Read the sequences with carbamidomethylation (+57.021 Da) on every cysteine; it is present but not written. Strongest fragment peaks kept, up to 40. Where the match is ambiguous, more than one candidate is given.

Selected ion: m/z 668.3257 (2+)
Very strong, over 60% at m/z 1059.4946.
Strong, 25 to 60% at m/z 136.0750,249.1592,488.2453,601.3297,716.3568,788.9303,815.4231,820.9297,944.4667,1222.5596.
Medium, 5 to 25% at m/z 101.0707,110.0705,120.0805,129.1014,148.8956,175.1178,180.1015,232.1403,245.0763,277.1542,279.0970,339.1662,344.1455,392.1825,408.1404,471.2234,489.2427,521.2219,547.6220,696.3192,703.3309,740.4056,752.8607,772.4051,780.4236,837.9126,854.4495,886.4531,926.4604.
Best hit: IYDEVDLPSER
Certainty: 99%
Chemical formula: C58H90N14O22
Calculated monoisotopic mass: 1334.6354 Da
Error: +1.1 ppm
Intensity explained: 69%
Backbone bonds with an ion: 8 of 10
Species: Toxoplasma gondii
Ions assigned: 175.1178 y(1) | 488.2453 y(4) | 601.3297 y(5) | 716.3568 y(6) | 815.4231 y(7) | 944.4667 y(8) | 1059.4946 y(9) | 1222.5596 y(10) | 277.1542 b(2) | 392.1825 b(3) | 521.2219 b(4) | 471.2234 y(4)-NH3 | 926.4604 y(8)-H2O | 249.1592 a(2) | 245.0763 internal-DE | 279.0970 internal-YD | 344.1455 internal-DEV | 408.1404 internal-YDE | 136.0750 imm(Y)

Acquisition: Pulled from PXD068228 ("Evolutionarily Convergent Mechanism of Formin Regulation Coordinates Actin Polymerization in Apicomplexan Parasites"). The sample derives from Toxoplasma gondii ME49. Conditions of this sample: strain: ME49; extract: in-gel tryptic digest. Proteolysis: trypsin. Note that the instrument was Orbitrap Eclipse.